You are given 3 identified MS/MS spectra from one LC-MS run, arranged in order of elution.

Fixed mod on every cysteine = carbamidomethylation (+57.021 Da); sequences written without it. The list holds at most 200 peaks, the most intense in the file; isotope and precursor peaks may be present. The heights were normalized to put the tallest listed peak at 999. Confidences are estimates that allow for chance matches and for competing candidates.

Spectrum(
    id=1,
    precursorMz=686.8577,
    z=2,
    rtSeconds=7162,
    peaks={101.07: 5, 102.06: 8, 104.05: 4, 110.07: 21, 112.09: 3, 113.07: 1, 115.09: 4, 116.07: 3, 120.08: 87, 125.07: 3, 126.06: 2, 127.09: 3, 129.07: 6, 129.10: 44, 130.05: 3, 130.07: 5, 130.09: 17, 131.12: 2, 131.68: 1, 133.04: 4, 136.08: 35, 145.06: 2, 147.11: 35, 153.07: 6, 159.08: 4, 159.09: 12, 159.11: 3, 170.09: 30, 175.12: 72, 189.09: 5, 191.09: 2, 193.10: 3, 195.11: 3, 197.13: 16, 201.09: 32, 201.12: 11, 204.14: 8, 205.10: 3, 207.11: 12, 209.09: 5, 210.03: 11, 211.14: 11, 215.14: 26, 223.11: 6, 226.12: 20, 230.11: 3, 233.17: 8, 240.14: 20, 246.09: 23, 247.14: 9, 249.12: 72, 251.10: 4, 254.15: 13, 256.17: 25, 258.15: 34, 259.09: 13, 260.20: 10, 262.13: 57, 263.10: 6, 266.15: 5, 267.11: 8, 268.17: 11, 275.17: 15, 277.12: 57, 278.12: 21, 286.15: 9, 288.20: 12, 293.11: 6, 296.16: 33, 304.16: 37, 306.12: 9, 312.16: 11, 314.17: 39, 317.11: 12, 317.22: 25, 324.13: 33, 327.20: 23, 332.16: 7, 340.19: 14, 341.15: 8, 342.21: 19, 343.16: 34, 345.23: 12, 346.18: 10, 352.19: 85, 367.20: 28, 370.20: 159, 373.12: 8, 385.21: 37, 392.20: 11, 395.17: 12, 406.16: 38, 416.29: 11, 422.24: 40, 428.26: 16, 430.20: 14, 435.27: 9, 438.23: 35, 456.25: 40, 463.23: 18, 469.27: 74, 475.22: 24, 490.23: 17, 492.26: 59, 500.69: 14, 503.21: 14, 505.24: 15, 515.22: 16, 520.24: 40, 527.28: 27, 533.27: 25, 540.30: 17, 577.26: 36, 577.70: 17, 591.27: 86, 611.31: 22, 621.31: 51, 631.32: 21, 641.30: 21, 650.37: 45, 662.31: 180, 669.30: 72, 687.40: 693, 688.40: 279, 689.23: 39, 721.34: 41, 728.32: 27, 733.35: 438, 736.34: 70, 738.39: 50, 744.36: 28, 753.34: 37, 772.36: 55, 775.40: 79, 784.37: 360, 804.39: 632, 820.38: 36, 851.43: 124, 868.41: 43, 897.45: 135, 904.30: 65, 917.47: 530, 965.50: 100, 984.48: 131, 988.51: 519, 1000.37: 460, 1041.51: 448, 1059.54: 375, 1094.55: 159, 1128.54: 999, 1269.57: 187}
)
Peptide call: EALAALAAAASEER (99%)
Molecular formula: C57H97N17O22
Matched peaks:
804.39  y(8)
917.47  y(9)
988.51  y(10)
733.35  y(7)
1059.54  y(11)
662.31  y(6)
591.27  y(5)
175.12  y(1)
456.25  b(5)
520.24  y(4)
314.17  b(3)
385.21  b(4)
304.16  y(2)
438.23  b(5)-H2O
296.16  b(3)-H2O
201.09  b(2)
367.20  b(4)-H2O
256.17  internal-ALA
327.20  internal-ALAA
503.21  y(4)-NH3
102.06  a(1)
112.09  Imm-R-NH3
230.11  internal-AAS

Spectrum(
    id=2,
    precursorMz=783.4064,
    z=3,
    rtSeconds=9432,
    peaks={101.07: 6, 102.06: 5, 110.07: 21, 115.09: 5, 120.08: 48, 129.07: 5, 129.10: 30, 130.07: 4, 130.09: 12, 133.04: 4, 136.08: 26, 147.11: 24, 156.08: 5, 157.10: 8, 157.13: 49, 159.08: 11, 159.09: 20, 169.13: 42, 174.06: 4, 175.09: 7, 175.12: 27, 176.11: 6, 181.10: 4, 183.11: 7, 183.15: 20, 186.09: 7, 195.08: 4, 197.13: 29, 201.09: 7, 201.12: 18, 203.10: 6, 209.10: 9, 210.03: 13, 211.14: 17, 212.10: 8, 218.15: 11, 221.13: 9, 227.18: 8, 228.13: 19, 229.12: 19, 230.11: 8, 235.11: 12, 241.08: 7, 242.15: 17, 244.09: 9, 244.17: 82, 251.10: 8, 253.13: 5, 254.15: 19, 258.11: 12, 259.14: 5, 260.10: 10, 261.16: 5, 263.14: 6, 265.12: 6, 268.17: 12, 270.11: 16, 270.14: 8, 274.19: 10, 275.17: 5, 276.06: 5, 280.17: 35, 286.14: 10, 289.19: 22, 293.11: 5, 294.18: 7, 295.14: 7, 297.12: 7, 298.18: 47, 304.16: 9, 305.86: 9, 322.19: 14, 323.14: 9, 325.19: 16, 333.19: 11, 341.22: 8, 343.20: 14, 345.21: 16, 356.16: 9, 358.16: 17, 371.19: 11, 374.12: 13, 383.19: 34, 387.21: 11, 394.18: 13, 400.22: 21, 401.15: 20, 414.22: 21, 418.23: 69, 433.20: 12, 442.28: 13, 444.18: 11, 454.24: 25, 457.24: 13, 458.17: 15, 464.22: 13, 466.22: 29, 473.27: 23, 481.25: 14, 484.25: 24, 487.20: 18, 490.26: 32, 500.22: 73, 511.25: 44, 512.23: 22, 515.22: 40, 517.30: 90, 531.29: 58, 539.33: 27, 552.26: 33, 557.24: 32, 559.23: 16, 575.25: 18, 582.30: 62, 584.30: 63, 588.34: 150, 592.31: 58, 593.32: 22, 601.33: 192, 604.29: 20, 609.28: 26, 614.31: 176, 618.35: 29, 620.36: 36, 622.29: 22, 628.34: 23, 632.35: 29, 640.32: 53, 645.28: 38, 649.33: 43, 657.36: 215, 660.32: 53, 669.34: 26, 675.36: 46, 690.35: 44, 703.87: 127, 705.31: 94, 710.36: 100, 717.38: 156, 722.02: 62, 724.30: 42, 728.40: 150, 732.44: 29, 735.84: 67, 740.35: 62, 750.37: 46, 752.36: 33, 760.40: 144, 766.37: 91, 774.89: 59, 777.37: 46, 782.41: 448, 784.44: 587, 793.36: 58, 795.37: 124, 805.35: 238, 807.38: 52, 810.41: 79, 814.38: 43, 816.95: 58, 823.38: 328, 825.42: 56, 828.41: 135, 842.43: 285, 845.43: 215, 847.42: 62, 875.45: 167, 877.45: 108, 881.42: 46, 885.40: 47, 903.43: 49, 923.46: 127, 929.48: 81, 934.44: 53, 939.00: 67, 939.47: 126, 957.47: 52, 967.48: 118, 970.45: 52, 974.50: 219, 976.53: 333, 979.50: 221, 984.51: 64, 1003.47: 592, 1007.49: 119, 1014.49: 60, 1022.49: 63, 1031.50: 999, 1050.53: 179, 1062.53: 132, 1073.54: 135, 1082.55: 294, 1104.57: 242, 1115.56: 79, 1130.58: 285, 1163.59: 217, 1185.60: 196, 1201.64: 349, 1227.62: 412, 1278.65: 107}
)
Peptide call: ALGTEEDLIKDIAHNAPSGATPK (90%)
Molecular formula: C101H166N28O36; Source protein: Phosphatidylethanolamine-binding protein (BN1205_083915, V4ZJE8); Protein positions: 325-347; Species: Toxoplasma gondii
Matched peaks:
1082.55  y(21)++
842.43  y(9)
1130.58  y(22)-NH3++
979.50  y(10)
1163.59  y(12)
657.36  y(7)
1185.60  b(11)
1050.53  y(11)
728.40  y(8)
760.40  y(15)++
1073.54  y(21)-H2O++
703.87  y(14)++
1278.65  y(13)
244.17  y(2)
929.48  b(18)-H2O++
939.00  y(18)++
584.30  b(11)-H2O++
582.30  y(12)++
816.95  y(16)++
825.42  y(9)-NH3
640.32  y(7)-NH3
157.13  a(2)
511.25  internal-PSGATP
490.26  y(10)++
129.10  y(1)-H2O
147.11  y(1)
473.27  y(5)
110.07  Imm-H
228.13  y(5)-H2O++
487.20  internal-EEDL
242.15  b(3)
325.19  b(4)-H2O
345.21  y(3)
343.20  b(4)
481.25  y(10)-H2O++
322.19  internal-IAH
374.12  internal-EED
394.18  internal-AHNA
130.09  y(1)-NH3
323.14  internal-AHN
230.11  internal-GAT
212.10  internal-GAT-H2O
270.14  internal-ATP
102.06  Imm-E

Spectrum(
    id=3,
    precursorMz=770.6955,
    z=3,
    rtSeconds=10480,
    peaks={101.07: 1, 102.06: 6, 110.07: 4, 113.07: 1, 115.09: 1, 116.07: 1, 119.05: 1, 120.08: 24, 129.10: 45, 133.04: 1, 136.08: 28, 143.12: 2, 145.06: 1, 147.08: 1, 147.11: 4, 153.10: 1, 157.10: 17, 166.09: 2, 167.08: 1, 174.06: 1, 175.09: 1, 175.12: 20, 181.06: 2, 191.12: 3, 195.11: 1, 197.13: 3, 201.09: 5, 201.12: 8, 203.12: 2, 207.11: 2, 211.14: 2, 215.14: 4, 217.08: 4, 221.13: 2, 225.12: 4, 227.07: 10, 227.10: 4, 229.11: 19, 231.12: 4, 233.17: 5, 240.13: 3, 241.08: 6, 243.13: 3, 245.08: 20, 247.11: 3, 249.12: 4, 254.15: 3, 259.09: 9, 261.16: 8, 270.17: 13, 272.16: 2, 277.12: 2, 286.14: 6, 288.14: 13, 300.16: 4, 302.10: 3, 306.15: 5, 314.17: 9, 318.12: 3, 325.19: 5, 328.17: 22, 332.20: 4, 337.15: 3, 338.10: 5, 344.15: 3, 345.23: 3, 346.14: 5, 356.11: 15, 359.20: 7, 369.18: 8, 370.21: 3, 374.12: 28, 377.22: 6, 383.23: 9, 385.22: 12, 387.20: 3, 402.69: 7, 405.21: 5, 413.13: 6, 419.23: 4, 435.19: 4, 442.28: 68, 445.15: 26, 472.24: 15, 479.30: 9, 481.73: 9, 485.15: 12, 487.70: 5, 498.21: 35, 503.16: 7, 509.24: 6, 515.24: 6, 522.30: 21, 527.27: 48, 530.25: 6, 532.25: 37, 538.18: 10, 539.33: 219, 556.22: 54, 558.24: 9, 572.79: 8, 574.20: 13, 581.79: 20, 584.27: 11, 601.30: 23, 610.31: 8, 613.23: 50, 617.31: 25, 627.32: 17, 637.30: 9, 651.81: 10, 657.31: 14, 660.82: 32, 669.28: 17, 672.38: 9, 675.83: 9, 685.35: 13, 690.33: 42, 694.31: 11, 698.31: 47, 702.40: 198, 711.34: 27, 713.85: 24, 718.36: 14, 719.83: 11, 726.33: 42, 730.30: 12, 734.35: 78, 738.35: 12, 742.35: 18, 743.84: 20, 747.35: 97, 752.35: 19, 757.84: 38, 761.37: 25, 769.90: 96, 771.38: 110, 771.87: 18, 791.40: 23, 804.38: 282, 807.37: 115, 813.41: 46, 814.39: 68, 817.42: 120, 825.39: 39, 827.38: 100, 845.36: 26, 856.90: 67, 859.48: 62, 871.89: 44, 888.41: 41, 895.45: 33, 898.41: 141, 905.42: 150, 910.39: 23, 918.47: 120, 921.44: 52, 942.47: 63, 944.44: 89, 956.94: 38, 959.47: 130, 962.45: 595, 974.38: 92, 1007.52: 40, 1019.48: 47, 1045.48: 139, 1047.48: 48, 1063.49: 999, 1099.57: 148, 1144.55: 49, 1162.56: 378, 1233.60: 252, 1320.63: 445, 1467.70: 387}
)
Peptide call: GVEDEEALFSAVTGTGGYSQHR (99%)
Molecular formula: C98H148N28O37
Matched peaks:
1063.49  y(10)
962.45  y(9)
1320.63  y(13)
1467.70  y(14)
1162.56  y(11)
804.38  y(7)
1233.60  y(12)
905.42  y(8)
1045.48  y(10)-H2O
747.35  y(6)
944.44  y(9)-H2O
734.35  y(14)++
1144.55  y(11)-H2O
527.27  y(4)
129.10  a(2)
690.33  y(5)
532.25  y(10)++
660.82  y(13)++
136.08  Imm-Y
374.12  internal-EDE
445.15  internal-DEEA
617.31  y(12)++
120.08  Imm-F
245.08  internal-ED
175.12  y(1)
581.79  y(11)++
157.10  b(2)
356.11  internal-EDE-H2O
288.14  internal-FSA-H2O
227.07  internal-ED-H2O
651.81  y(13)-H2O++
314.17  internal-EAL
481.73  y(9)++
259.09  internal-EE
261.16  internal-LF
201.12  internal-VT
503.16  internal-EDEE
402.69  y(7)++
102.06  Imm-E
241.08  internal-EE-H2O
286.14  b(3)
233.17  internal-LF-CO
306.15  internal-FSA
405.21  internal-FSAV
201.09  internal-EA
419.23  internal-ALFS
110.07  Imm-H
217.08  internal-ED-CO
332.20  internal-ALF
344.15  internal-VED
254.15  internal-AVT-H2O
272.16  internal-AVT
101.07  Imm-Q

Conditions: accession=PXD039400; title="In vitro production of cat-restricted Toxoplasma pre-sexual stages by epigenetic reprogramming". The study covers Homo sapiens and Toxoplasma gondii RH. Experimental condition: strain: RH AP2XII-1 mAID / AP2XI-2 mAID; material: infected human foreskin fibroblast cells; genotype: AP2XII-1 and AP2XI-2 conditional double knockdown (auxin-inducible degron); treatment: indole-3-acetic acid (AP2 depletion); time: 48 h; medium: DMEM with 10% fetal bovine serum. The sample was digested using trypsin. Measured on Q Exactive HF.